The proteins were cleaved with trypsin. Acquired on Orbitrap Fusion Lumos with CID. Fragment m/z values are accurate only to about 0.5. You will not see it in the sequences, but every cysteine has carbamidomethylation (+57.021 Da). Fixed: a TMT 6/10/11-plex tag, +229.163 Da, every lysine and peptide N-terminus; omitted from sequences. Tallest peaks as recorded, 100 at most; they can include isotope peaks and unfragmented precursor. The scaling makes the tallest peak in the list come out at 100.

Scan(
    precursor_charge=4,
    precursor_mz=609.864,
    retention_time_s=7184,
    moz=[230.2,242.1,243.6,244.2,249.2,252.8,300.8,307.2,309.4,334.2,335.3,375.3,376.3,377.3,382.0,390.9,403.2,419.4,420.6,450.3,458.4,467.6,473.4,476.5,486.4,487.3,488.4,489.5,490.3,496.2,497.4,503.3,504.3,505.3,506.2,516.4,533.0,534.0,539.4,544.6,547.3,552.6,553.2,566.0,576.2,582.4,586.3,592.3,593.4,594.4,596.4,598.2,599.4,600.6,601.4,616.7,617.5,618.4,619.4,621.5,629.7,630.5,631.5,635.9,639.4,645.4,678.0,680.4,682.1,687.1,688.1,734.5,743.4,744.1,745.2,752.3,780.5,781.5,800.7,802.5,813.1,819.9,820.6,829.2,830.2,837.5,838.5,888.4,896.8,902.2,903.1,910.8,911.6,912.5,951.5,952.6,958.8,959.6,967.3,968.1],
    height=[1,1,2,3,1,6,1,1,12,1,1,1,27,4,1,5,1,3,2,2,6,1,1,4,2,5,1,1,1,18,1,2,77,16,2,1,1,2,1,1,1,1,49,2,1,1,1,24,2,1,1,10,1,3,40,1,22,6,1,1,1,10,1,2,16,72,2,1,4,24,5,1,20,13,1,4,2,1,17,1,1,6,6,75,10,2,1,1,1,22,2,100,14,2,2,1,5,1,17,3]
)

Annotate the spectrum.
252.8 = y_2++, 309.4 = y_3++, 376.3 = y_1, 377.3 = y_1 isotope, 390.9 = y_4++, 419.4 = y_5++, 476.5 = y_6++, 486.4 = y_2-H2O, 487.3 = y_2-NH3, 488.4 = y_2-NH3 isotope, 504.3 = y_2, 505.3 = y_2 isotope, 566.0 = b_6++, 617.5 = y_3, 618.4 = y_3 isotope, 630.5 = b_7++, 687.1 = b_8++, 743.4 = b_9++, 780.5 = y_4, 781.5 = y_4 isotope, 800.7 = b_10++, 829.2 = b_11++, 837.5 = y_5, 838.5 = y_5 isotope, 910.8 = b_12++, 951.5 = y_6, 952.6 = y_6 isotope, 967.3 = b_13++

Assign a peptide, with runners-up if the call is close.
  TKEEALELINGYIQK | 99%

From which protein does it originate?
Peptidyl-prolyl cis-trans isomerase NIMA-interacting 1 (PIN1, Q13526), residues 81 to 95.

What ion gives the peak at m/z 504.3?
The ion at m/z 504.3 is y_2, corresponding to the last 2 residues (QK), charge 1+.

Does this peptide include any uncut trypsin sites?
Cleavage did not occur after K2; the total is 1.